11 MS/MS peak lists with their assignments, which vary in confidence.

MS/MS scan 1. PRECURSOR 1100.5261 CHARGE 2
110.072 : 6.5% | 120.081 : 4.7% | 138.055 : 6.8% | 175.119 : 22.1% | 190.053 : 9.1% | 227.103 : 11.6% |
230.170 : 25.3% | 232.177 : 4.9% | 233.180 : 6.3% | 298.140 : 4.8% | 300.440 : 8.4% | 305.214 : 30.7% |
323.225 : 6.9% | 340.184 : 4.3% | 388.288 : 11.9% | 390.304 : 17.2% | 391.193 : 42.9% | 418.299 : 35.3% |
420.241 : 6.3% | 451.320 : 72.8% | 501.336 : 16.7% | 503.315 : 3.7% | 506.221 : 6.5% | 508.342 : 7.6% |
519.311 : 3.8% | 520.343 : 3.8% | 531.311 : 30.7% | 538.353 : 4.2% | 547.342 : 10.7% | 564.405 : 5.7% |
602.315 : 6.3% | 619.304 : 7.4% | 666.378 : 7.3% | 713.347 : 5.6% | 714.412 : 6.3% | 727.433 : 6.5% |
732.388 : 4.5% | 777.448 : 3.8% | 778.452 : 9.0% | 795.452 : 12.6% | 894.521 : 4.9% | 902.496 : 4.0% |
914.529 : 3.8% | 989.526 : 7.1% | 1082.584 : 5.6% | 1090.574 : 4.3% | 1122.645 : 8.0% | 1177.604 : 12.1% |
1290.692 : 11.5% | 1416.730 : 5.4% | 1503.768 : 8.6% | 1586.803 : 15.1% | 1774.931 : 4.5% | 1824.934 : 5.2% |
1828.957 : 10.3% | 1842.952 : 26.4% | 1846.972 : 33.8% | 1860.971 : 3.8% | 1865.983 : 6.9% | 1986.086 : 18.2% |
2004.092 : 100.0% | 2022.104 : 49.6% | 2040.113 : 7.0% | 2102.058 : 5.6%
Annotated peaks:
175.119 → y1 +R
391.193 → y3 +SE
506.221 → y4 +D
619.304 → y5 +L
732.388 → y6 +L
902.496 → y8 +GI
989.526 → y9 +S
1090.574 → y10 +T
1177.604 → y11 +S
1290.692 → y12 +L
418.299 → b1 +(tmtpro)-L
1416.730 → y14-H3PO4
1503.768 → y15-H3PO4
501.336 → b2-H3PO4
390.304 → a1
305.214 → intact tag
Candidate peptides:
1. (tmtpro)-LT(ph)SGS(ph)LSTSGILLDSER	0.80
2. (tmtpro)-LT(ph)S(ph)GSLSTSGILLDSER	0.15

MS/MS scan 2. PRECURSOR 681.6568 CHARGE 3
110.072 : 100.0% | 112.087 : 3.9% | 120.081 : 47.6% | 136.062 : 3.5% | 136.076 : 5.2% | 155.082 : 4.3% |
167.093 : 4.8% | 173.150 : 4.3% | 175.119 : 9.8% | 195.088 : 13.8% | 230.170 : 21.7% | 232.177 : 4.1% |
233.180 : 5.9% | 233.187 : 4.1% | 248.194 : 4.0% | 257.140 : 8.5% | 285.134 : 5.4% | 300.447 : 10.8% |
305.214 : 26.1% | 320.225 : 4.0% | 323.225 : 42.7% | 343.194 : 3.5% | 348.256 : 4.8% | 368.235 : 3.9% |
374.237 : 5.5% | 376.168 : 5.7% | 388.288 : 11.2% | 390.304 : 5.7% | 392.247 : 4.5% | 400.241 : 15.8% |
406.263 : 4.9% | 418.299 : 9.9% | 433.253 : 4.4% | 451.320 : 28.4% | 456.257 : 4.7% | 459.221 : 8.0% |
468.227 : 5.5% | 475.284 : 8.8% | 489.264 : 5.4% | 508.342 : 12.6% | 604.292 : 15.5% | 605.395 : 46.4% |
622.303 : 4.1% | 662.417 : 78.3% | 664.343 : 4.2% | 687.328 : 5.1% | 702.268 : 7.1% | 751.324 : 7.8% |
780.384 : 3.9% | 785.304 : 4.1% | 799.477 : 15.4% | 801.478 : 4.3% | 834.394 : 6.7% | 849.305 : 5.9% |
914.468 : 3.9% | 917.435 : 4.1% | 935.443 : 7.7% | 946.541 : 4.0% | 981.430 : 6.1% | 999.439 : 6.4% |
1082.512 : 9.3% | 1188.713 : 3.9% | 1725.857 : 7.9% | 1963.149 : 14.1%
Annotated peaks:
451.320 → y1 +K(tmtpro)
508.342 → y2 +G
605.395 → y3 +P
662.417 → y4 +G
799.477 → y5 +H
400.241 → y5²⁺
946.541 → y6 +F
702.268 → b3 +(tmtpro)-S(ph)DD
849.305 → b4 +M(ox)
489.264 → b2-H3PO4
604.292 → b3-H3PO4
751.324 → b4-H3PO4
785.304 → b4-CH4SO
999.439 → b6-H3PO4
155.082 → int(GP)
167.093 → int(HG-CO)
195.088 → int(HG)
257.140 → int(FH-CO)
285.134 → int(FH)
110.072 → H immonium
120.081 → F immonium
305.214 → intact tag
Candidate peptides:
1. (tmtpro)-S(ph)DDM(ox)FTFHGPGK(tmtpro)	0.99

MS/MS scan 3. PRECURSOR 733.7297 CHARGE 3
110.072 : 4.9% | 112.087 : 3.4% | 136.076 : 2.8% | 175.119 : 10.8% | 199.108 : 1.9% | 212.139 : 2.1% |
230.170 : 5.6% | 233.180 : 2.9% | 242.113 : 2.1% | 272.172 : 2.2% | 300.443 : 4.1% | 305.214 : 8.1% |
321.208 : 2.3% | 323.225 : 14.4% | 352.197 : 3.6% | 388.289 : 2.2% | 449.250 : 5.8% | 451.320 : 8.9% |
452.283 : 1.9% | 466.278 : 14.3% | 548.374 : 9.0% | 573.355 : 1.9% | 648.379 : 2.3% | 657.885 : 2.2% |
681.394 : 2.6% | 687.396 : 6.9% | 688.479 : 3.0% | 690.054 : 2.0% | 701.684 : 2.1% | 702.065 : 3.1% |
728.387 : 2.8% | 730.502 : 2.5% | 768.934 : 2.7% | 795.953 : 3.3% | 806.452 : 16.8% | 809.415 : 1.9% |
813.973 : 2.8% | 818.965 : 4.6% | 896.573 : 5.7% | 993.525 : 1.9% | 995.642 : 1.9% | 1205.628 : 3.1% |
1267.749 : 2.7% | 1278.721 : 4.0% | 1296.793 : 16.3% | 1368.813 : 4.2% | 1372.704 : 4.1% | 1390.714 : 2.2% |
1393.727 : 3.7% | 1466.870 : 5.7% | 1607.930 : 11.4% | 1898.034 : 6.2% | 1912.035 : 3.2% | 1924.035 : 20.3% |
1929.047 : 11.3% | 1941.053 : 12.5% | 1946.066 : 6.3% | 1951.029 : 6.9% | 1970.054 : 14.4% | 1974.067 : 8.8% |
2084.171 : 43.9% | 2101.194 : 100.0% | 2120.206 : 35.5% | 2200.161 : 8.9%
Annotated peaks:
175.119 → y1 +R
272.172 → y2 +P
466.278 → y4 +PP
806.452 → y8
1205.628 → y12
730.502 → b3 +(tmtpro)-LRR
1393.727 → b9
352.197 → y3-NH3
449.250 → y4-NH3
896.573 → b5-H3PO4
995.642 → b6-H3PO4
648.379 → b9-H3PO4²⁺
768.934 → b12-H3PO4²⁺
809.415 → b12-NH3²⁺
112.087 → R-NH3 immonium
305.214 → intact tag
Candidate peptides:
1. (tmtpro)-LRRPS(ph)VNGEPGSVPPPR	0.90

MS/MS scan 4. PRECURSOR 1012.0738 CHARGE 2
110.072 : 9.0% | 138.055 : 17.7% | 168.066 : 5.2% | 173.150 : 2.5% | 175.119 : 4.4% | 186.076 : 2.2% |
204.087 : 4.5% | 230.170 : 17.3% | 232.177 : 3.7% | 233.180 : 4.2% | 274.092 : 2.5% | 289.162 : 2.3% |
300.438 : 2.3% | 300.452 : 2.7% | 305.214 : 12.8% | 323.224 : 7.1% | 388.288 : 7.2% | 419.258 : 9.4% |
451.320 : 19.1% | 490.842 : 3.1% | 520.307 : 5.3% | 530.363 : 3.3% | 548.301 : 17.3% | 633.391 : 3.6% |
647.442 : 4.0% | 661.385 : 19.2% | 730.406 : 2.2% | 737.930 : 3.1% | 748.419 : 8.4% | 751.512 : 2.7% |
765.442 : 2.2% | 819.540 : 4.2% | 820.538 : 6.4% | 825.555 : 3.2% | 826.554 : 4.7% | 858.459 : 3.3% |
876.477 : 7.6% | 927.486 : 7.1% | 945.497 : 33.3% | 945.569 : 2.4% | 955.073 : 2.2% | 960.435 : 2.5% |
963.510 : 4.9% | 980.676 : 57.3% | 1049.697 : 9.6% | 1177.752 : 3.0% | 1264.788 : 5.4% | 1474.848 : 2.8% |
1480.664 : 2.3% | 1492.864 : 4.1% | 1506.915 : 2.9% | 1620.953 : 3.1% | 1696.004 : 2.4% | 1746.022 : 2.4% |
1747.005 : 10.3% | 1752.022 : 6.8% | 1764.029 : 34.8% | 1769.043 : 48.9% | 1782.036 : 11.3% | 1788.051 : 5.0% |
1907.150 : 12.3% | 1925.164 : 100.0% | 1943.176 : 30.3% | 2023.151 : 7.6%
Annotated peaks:
451.320 → y1 +K(tmtpro)
980.676 → y3 +PK(tmtpro)
419.258 → b1 +(tmtpro)-N
548.301 → b2 +E
661.385 → b3 +L
748.419 → b4 +S
876.477 → b5 +Q
1049.697 → y4-H3PO4
1177.752 → y5-H3PO4
1264.788 → y6-H3PO4
1506.915 → y8-H3PO4
730.406 → b4-H2O
858.459 → b5-H2O
945.497 → b6-H3PO4
1474.848 → b8-H3PO4
737.930 → b8-H3PO4²⁺
520.307 → a2
633.391 → a3
2023.151 → precursor
305.214 → intact tag
Candidate peptides:
1. (tmtpro)-NELSQS(ph)PK(tmtpro)K(tmtpro)	0.99

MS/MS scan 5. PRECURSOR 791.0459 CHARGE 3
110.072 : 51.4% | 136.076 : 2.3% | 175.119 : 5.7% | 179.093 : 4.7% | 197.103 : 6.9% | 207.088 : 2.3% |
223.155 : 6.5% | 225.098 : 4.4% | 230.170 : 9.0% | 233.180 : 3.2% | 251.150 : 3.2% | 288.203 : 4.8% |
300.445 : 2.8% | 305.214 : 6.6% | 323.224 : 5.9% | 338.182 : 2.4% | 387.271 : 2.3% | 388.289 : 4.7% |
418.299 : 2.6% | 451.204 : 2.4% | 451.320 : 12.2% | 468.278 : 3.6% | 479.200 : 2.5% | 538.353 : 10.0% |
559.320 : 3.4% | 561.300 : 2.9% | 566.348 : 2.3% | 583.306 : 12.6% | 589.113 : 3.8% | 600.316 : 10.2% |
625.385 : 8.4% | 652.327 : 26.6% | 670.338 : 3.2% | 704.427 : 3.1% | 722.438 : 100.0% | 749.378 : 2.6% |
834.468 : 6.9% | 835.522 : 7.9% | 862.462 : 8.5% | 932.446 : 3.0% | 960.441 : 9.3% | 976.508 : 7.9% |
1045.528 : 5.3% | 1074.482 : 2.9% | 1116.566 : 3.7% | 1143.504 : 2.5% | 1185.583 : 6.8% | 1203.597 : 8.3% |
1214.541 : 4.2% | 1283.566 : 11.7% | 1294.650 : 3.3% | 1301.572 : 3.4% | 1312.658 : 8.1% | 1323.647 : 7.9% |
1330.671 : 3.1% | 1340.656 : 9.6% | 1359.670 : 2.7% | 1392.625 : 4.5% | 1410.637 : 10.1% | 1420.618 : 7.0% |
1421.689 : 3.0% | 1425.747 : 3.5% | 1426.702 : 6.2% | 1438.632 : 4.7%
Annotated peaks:
451.320 → y1 +K(tmtpro)
538.353 → y2 +S
625.385 → y3 +S
722.438 → y4 +P
835.522 → y5 +I
468.278 → b1 +(tmtpro)-Y
583.306 → b2 +D
960.441 → b5 +S(ph)PI
1074.482 → b6 +N
704.427 → y4-H2O
652.327 → b3-H3PO4
749.378 → b4-H3PO4
862.462 → b5-H3PO4
976.508 → b6-H3PO4
1143.504 → b7-H3PO4
1214.541 → b8-H3PO4
1301.572 → b9-H3PO4
1438.632 → b10-H3PO4
932.446 → a5
197.103 → int(SH-CO)
207.088 → int(SH-H2O)
223.155 → int(HI-CO)
225.098 → int(SH)
251.150 → int(HI)
338.182 → int(SHI)
110.072 → H immonium
136.076 → Y immonium
305.214 → intact tag
Candidate peptides:
1. (tmtpro)-YDS(ph)PINS(ph)ASHIPSSK(tmtpro)	0.90
2. (tmtpro)-YDS(ph)PINSAS(ph)HIPSSK(tmtpro)	0.05

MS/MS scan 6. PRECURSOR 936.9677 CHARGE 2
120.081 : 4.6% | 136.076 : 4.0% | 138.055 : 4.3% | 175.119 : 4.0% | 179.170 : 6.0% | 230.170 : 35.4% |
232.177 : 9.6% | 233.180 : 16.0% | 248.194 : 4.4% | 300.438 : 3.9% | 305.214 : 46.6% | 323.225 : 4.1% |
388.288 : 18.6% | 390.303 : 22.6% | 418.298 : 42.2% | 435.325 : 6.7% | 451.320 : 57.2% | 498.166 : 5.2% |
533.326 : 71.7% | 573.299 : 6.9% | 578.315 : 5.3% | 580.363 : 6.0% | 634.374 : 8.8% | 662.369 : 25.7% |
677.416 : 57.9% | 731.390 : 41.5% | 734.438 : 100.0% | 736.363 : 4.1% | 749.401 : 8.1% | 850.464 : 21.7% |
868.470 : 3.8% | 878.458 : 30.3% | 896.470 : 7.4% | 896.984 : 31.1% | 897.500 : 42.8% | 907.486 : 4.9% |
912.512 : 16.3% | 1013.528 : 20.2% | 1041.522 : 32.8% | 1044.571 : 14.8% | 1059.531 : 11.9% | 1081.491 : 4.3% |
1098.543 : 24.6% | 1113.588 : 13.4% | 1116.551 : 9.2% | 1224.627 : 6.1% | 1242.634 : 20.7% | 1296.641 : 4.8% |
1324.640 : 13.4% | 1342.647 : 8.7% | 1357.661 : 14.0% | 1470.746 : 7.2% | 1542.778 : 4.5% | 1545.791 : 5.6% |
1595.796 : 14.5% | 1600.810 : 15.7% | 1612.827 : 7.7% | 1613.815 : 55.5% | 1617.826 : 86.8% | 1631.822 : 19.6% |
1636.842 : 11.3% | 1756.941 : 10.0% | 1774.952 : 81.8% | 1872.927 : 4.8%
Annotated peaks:
451.320 → y1 +K(tmtpro)
580.363 → y2 +E
677.416 → y3 +P
734.438 → y4 +G
897.500 → y5 +Y
1044.571 → y6 +F
418.298 → b1 +(tmtpro)-L
533.326 → b2 +D
662.369 → b3 +E
1113.588 → y7-H3PO4
1242.634 → y8-H3PO4
1357.661 → y9-H3PO4
731.390 → b4-H3PO4
878.458 → b5-H3PO4
1041.522 → b6-H3PO4
1098.543 → b7-H3PO4
1324.640 → b9-H3PO4
390.303 → a1
634.374 → a3
1872.927 → precursor
120.081 → F immonium
136.076 → Y immonium
305.214 → intact tag
Candidate peptides:
1. (tmtpro)-LDES(ph)FYGPEK(tmtpro)	0.99

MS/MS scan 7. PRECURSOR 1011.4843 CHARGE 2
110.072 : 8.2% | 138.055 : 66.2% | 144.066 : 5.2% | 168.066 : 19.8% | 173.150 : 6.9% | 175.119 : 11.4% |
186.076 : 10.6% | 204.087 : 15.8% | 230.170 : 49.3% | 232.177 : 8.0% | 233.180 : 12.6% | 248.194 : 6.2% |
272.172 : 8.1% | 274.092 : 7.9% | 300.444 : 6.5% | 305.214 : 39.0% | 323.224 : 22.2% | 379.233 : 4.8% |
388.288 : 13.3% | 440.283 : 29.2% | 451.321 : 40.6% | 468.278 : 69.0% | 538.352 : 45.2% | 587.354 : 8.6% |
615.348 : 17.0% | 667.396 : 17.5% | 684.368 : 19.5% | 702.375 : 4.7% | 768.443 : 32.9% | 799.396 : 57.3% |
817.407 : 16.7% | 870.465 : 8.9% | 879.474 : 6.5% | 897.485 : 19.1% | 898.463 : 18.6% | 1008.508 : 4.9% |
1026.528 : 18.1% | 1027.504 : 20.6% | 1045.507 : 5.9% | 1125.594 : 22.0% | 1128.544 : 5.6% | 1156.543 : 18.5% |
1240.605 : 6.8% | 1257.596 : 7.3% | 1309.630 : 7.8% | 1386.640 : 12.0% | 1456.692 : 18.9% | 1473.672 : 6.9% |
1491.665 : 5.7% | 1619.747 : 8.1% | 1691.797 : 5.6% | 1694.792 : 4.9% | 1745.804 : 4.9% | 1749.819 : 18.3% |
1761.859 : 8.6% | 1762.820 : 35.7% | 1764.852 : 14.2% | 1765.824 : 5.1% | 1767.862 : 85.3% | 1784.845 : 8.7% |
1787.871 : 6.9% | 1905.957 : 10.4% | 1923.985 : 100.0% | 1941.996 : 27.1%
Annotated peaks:
451.321 → y1 +K(tmtpro)
538.352 → y2 +S
667.396 → y3 +E
768.443 → y4 +T
897.485 → y5 +E
1026.528 → y6 +E
1125.594 → y7 +V
468.278 → b1 +(tmtpro)-Y
615.348 → b2 +F
879.474 → y5-H2O
684.368 → b3-H3PO4
799.396 → b4-H3PO4
898.463 → b5-H3PO4
1027.504 → b6-H3PO4
1156.543 → b7-H3PO4
1257.596 → b8-H3PO4
1386.640 → b9-H3PO4
1473.672 → b10-H3PO4
440.283 → a1
587.354 → a2
305.214 → intact tag
Candidate peptides:
1. (tmtpro)-YFS(ph)DVEETESK(tmtpro)	0.99

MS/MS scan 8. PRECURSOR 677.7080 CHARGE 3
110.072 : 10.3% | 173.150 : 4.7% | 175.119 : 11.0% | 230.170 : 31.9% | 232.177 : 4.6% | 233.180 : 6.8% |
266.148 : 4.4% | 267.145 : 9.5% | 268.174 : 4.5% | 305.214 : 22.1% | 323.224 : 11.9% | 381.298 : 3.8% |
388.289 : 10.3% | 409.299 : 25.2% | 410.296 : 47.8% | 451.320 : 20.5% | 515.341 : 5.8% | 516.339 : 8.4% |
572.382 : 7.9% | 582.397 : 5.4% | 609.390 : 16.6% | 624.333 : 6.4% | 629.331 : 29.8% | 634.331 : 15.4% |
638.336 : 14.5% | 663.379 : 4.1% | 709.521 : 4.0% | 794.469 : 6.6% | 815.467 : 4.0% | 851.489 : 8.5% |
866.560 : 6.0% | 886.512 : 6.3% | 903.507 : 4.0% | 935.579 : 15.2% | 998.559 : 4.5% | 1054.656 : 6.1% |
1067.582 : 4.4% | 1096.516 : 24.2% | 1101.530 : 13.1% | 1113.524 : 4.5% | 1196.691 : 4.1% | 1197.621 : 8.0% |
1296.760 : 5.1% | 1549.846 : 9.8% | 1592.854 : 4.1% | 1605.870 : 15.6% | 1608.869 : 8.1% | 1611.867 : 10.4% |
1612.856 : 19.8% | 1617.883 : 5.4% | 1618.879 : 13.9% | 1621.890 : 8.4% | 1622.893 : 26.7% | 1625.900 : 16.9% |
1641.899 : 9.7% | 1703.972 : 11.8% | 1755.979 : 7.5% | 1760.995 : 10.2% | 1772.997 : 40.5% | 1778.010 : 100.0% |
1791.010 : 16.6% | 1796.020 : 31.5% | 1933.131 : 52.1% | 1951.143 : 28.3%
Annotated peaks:
451.320 → y1 +K(tmtpro)
609.390 → y3 +GT
794.469 → y5 +GQ
851.489 → y6 +G
998.559 → y7 +F
866.560 → b2 +(tmtpro)-K(tmtpro)E
268.174 → y2-NH3²⁺
1067.582 → y8-H3PO4
935.579 → b3-H3PO4
1196.691 → b6-H3PO4
709.521 → a1
305.214 → intact tag
Candidate peptides:
1. (tmtpro)-K(tmtpro)ES(ph)FGGQGTK(tmtpro)	0.90

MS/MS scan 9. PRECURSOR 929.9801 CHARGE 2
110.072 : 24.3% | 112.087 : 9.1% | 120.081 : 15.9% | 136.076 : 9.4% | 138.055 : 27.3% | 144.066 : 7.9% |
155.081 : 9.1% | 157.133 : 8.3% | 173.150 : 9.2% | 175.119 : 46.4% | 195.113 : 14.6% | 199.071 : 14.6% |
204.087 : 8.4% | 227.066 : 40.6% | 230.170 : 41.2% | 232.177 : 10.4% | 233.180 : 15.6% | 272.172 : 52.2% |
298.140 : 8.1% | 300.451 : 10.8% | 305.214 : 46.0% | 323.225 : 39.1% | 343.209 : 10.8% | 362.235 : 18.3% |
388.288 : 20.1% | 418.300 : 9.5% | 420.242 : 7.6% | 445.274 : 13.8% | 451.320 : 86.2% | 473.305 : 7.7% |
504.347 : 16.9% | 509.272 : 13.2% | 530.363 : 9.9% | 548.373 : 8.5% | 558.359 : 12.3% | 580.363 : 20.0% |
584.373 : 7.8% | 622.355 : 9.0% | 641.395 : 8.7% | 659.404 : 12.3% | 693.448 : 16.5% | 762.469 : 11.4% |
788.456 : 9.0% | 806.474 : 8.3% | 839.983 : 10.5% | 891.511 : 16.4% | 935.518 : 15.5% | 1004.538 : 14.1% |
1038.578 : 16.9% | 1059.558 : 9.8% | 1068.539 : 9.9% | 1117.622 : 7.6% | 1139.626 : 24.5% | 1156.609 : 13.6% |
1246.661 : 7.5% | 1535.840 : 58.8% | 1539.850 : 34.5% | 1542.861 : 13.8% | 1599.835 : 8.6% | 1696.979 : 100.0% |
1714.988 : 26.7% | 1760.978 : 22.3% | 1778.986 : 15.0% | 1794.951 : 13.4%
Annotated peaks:
451.320 → y1 +K(tmtpro)
580.363 → y2 +E
693.448 → y3 +I
362.235 → b1 +(tmtpro)-G
509.272 → b2 +M(ox)
622.355 → b3 +I
762.469 → y4-H3PO4
891.511 → y5-H3PO4
1038.578 → y6-H3PO4
1139.626 → y7-H3PO4
445.274 → b2-CH4SO
558.359 → b3-CH4SO
659.404 → b4-CH4SO
806.474 → b5-CH4SO
935.518 → b6-CH4SO
1068.539 → b7-H3PO4
120.081 → F immonium
305.214 → intact tag
Candidate peptides:
1. (tmtpro)-GM(ox)ITFES(ph)IEK(tmtpro)	0.99

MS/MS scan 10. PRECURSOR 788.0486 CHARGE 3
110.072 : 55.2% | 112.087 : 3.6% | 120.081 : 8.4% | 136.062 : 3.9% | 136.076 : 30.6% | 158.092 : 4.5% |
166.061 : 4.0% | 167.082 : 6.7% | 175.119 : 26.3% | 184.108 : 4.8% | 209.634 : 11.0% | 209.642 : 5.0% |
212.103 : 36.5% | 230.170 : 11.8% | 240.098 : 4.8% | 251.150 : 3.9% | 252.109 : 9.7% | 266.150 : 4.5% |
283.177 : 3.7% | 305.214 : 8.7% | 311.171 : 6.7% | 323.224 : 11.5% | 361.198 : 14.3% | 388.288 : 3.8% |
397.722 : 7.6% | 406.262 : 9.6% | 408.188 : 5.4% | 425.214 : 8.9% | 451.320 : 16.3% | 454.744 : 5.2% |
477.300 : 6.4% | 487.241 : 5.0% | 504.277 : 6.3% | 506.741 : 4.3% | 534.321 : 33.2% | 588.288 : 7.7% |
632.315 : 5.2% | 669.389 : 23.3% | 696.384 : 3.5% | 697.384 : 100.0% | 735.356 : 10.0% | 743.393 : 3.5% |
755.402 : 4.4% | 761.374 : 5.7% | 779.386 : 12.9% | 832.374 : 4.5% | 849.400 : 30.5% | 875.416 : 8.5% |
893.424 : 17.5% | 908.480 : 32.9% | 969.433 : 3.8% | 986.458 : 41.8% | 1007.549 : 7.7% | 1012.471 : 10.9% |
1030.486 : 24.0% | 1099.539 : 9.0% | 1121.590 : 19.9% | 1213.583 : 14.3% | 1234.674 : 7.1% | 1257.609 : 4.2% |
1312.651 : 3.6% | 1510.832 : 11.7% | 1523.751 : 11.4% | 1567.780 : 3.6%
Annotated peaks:
175.119 → y1 +R
361.198 → y2 +W
406.262 → b1 +(tmtpro)-T
477.300 → b2 +A
534.321 → b3 +G
697.384 → b4 +Y
908.480 → b6 +PN
1007.549 → b7 +V
1121.590 → b8 +N
1234.674 → b9 +I
743.393 → b11²⁺ +HN
158.092 → y1-NH3
632.315 → y5-H3PO4
779.386 → y6-H3PO4
893.424 → y7-H3PO4
1030.486 → y8-H3PO4
1257.609 → y10-H3PO4
1567.780 → y13-H3PO4
669.389 → a4
184.108 → int(PN-CO)
212.103 → int(PN)
251.150 → int(IH)
252.109 → int(HN)
311.171 → int(PNV)
425.214 → int(PNVN)
110.072 → H immonium
112.087 → R-NH3 immonium
120.081 → F immonium
136.076 → Y immonium
305.214 → intact tag
Candidate peptides:
1. (tmtpro)-TAGYPNVNIHNFTTS(ph)WR	0.60
2. (tmtpro)-TAGYPNVNIHNFT(ph)TSWR	0.20
3. (tmtpro)-TAGYPNVNIHNFTT(ph)SWR	0.20

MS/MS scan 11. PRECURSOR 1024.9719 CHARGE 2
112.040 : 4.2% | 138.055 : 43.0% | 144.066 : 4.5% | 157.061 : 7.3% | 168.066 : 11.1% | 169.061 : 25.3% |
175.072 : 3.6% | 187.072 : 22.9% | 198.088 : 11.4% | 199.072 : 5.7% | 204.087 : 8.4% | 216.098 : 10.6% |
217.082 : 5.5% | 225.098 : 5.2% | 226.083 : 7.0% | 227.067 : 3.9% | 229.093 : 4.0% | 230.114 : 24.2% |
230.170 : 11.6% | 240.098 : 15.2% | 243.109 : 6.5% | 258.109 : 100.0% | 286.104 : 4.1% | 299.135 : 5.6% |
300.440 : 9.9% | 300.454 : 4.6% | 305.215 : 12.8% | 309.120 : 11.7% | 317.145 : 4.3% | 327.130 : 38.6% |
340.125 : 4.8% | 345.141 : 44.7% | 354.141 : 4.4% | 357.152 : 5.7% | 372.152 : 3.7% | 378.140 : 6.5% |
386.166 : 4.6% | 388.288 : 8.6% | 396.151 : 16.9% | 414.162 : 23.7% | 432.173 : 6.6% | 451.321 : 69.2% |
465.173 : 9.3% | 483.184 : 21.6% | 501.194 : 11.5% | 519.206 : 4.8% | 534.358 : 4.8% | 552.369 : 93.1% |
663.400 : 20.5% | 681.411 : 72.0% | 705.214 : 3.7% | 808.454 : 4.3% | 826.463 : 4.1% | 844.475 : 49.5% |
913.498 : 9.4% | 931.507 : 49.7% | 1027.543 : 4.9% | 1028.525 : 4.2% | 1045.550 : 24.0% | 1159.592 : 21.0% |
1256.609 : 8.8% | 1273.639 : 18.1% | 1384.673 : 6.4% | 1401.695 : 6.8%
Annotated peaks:
451.321 → y1 +K(tmtpro)
552.369 → y2 +T
681.411 → y3 +E
844.475 → y4 +Y
931.507 → y5 +S
1045.550 → y6 +N
1159.592 → y7 +N
1273.639 → y8 +N
1401.695 → y9 +Q
187.072 → b2 +(ac)-SG
258.109 → b3 +A
345.141 → b4 +S
432.173 → b5 +S
519.206 → b6 +S
534.358 → y2-H2O
663.400 → y3-H2O
826.463 → y4-H2O
913.498 → y5-H2O
1027.543 → y6-H2O
1028.525 → y6-NH3
1256.609 → y8-NH3
1384.673 → y9-NH3
169.061 → b2-H2O
240.098 → b3-H2O
327.130 → b4-H2O
414.162 → b5-H2O
501.194 → b6-H2O
230.114 → a3
317.145 → a4
157.061 → int(SS-H2O)
175.072 → int(SS)
198.088 → int(GAS-H2O)
199.072 → int(SE-H2O)
216.098 → int(GAS)
217.082 → int(SE)
229.093 → int(NN)
243.109 → int(QN)
354.141 → int(EQN-H2O)
357.152 → int(QNN)
372.152 → int(EQN)
305.215 → intact tag
Candidate peptides:
1. (ac)-SGASSSEQNNNSYETK(tmtpro)	0.99

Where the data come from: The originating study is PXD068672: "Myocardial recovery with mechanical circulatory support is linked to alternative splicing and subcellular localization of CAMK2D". Material from Homo sapiens was analysed. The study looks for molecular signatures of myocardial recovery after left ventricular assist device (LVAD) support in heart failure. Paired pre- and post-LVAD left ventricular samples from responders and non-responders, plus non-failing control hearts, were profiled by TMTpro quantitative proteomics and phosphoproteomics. Digestion protease: trypsin. The peptides were measured on Q Exactive HF-X. Note that fragments of known charge are reported as if singly charged.